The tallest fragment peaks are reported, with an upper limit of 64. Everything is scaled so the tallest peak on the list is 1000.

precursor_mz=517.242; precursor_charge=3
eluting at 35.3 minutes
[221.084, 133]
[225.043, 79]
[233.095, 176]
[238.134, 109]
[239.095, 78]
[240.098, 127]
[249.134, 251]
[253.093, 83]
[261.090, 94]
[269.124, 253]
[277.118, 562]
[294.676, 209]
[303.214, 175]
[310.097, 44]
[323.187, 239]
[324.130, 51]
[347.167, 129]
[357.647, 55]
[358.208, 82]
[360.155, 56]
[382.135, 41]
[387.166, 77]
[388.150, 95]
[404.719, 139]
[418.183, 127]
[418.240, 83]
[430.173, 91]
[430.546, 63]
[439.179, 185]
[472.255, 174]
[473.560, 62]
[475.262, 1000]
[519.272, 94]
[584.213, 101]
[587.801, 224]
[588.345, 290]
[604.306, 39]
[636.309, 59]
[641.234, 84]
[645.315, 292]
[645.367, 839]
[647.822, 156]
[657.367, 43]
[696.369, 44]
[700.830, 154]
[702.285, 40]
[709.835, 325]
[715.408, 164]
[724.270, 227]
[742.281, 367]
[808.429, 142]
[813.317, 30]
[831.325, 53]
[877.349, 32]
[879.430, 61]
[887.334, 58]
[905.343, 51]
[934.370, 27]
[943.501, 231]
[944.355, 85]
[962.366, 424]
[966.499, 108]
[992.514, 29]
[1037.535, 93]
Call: MEDHAGTYGLGDRK
Estimated probability: 99%
Modified residues: none
Chemical formula: C64H100N20O23S
Explained intensity: 65%
Organism: Homo sapiens
Termini: one end was not made by the enzyme
Assigned peaks:
[221.084, 133] <unassigned>
[225.043, 79] <unassigned>
[233.095, 176] <a2>
[238.134, 109] <y4++>
[239.095, 78] <unassigned>
[240.098, 127] <unassigned>
[249.134, 251] <unassigned>
[253.093, 83] <internal-DH>
[261.090, 94] <b2>
[269.124, 253] <unassigned>
[277.118, 562] <unassigned>
[294.676, 209] <y5++>
[303.214, 175] <y2>
[310.097, 44] <unassigned>
[323.187, 239] <y6++>
[324.130, 51] <internal-DHA>
[347.167, 129] <unassigned>
[357.647, 55] <unassigned>
[358.208, 82] <unassigned>
[360.155, 56] <unassigned>
[382.135, 41] <internal-EDH>
[387.166, 77] <unassigned>
[388.150, 95] <unassigned>
[404.719, 139] <y7++>
[418.183, 127] <unassigned>
[418.240, 83] <y3>
[430.173, 91] <unassigned>
[430.546, 63] <y12+++>
[439.179, 185] <unassigned>
[472.255, 174] <unassigned>
[473.560, 62] <y13+++>
[475.262, 1000] <y4>
[519.272, 94] <y10++>
[584.213, 101] <b5>
[587.801, 224] <y11++>
[588.345, 290] <y5>
[604.306, 39] <unassigned>
[636.309, 59] <y12-H2O++>
[641.234, 84] <b6>
[645.315, 292] <y12++>
[645.367, 839] <y6>
[647.822, 156] <unassigned>
[657.367, 43] <unassigned>
[696.369, 44] <unassigned>
[700.830, 154] <y13-H2O++>
[702.285, 40] <unassigned>
[709.835, 325] <y13++>
[715.408, 164] <unassigned>
[724.270, 227] <b7-H2O>
[742.281, 367] <b7>
[808.429, 142] <y7>
[813.317, 30] <unassigned>
[831.325, 53] <unassigned>
[877.349, 32] <a8>
[879.430, 61] <unassigned>
[887.334, 58] <b8-H2O>
[905.343, 51] <b8>
[934.370, 27] <a9>
[943.501, 231] <unassigned>
[944.355, 85] <b9-H2O>
[962.366, 424] <b9>
[966.499, 108] <y9>
[992.514, 29] <unassigned>
[1037.535, 93] <y10>

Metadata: The biological material was derived from Homo sapiens. Recorded for this sample: material: recombinant tau protein; treatment: GSK3β in vitro phosphorylation; tau isoform: 2N4R. Enzymatic digestion was performed using trypsin. Peptides were fragmented with HCD and the spectra were recorded on Orbitrap Exploris 480.